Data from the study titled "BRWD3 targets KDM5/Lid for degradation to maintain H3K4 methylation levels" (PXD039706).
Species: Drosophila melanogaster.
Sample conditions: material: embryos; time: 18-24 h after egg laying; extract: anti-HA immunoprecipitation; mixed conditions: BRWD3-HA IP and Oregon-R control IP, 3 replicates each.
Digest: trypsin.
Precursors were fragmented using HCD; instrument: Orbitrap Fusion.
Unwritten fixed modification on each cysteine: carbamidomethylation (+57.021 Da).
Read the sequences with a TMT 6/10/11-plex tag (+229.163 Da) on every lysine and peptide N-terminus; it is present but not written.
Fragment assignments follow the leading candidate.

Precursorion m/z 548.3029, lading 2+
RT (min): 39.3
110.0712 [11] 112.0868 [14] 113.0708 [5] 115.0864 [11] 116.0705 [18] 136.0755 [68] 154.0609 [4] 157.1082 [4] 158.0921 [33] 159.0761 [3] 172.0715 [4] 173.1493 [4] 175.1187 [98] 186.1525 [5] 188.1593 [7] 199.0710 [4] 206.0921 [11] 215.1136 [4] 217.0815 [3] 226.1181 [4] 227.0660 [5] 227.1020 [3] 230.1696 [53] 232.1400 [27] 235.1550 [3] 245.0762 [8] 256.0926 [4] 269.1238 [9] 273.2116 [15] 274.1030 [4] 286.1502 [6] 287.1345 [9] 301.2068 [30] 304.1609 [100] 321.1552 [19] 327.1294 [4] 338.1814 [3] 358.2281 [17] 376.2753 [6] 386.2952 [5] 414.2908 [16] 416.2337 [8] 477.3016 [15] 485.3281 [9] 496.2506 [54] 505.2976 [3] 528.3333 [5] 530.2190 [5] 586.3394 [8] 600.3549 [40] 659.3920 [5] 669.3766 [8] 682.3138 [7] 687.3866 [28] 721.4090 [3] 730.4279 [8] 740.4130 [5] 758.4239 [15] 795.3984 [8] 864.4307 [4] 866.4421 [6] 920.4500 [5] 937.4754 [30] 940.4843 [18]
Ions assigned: 112.09: imm(R-NH3) | 136.08: imm(Y) | 157.11: y1-H2O | 158.09: y1-NH3 | 159.08: int SA | 175.12: y1 | 230.17: tag ion | 256.09: int ADS-H2O | 273.21: a1 | 274.10: int ADS | 301.21: b1 | 321.16: y2-NH3 | 338.18: y2 | 386.30: a2 | 414.29: b2 | 485.33: b3 | 496.25: y4 | 600.35: b4 | 659.39: a5 | 669.38: b5-H2O | 682.31: y6 | 687.39: b5 | 730.43: a6 | 740.41: b6-H2O | 758.42: b6 | 795.40: y7
Top candidate: AIADSAYR
Conf.: 99%
Modifications: only the fixed ones
Elemental formula: C45[13C]4H79N12[15N]O15
Precursor mass error: -1.0 ppm
From protein: Unconventional myosin ID (Myo31DF, Q23978)
Position in protein: 78-85
Taxon: Drosophila melanogaster
Precursor neutral mass: 1094.591 Da
Termini: one end was not made by the enzyme
Stretches of unproven order: none